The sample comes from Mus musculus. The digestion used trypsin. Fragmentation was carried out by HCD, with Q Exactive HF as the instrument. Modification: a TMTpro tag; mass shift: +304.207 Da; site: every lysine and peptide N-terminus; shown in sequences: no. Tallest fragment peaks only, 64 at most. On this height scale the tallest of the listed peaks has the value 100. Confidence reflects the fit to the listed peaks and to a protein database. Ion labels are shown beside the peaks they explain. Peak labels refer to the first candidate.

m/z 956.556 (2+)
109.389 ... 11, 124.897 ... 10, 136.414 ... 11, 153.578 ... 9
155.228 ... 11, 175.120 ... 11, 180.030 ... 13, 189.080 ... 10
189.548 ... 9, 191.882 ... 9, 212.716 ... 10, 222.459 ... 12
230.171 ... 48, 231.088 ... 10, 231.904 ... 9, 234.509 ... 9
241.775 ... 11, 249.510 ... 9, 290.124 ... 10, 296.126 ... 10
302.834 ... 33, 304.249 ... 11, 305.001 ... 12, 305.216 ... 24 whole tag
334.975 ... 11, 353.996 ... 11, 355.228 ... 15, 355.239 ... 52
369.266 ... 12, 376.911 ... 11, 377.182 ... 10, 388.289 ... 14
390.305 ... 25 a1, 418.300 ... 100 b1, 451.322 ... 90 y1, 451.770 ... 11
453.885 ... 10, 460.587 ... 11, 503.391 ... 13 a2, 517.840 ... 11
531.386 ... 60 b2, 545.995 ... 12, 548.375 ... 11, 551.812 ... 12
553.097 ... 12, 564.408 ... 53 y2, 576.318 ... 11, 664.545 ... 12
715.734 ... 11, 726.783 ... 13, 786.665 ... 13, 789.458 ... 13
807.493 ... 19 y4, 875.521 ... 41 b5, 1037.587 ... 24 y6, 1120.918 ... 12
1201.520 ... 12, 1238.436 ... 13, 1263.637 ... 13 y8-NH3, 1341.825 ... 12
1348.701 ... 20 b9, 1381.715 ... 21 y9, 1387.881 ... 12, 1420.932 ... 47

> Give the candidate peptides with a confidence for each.
LITQDTENELK
Reliability: 0.99

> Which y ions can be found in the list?
y1, y2, y4, y6 and y9.

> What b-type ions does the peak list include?
b1, b2, b5 and b9.

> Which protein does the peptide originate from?
Signal transducer and activator of transcription 5A (Stat5a, P42230), residues 153 to 163; number of other genes with the same peptide: 1.